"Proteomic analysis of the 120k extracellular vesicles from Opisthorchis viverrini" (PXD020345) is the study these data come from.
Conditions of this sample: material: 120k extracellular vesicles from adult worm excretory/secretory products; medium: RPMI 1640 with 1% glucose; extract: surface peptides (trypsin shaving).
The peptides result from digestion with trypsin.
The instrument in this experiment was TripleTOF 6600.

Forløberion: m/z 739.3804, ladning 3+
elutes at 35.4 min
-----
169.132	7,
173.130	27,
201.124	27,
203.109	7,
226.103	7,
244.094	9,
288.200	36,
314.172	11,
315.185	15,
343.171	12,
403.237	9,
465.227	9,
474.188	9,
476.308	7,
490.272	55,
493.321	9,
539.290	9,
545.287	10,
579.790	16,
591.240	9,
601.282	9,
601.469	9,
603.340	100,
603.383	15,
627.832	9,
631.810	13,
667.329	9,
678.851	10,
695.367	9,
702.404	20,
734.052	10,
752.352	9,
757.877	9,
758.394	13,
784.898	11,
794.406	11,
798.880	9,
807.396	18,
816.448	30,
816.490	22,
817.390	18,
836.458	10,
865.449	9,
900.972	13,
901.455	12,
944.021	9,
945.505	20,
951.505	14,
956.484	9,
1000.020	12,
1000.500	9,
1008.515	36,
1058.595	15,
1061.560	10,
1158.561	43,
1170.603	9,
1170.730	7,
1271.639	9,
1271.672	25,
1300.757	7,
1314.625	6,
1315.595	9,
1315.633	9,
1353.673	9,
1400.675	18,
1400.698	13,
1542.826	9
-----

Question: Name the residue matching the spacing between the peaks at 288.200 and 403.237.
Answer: The residue matching the gap of 115.037 is aspartate (D), residue mass 115.027.

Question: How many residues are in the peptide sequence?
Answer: It contains 19 residues.

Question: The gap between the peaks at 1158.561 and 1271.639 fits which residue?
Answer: Here the gap is 113.078, a match for leucine or isoleucine (L/I) with its residue mass of 113.084.

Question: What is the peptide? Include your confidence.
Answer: SLNTEENKLELENVISDLR
Match probability: 99%

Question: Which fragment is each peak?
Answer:
* 173.130 = a2
* 201.124 = b2
* 244.094 = int(EN)
* 288.200 = y2
* 403.237 = y3
* 579.790 = b10²⁺
* 603.340 = y5
* 702.404 = y6
* 757.877 = b13²⁺
* 798.880 = b14-NH3²⁺
* 807.396 = b14²⁺
* 816.448 = y7
* 836.458 = y14²⁺
* 900.972 = y15²⁺
* 945.505 = y8
* 951.505 = y16²⁺
* 1000.020 = y17-NH3²⁺
* 1008.515 = y17²⁺
* 1058.595 = y9
* 1158.561 = b10
* 1170.603 = y10-NH3
* 1271.639 = b11
* 1400.698 = b12
* 1542.826 = y13

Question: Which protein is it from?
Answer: TROVE domain-containing protein (T265_00630, A0A075A2B9), residues 347 to 365.

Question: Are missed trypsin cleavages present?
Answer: 1 in total, after K8.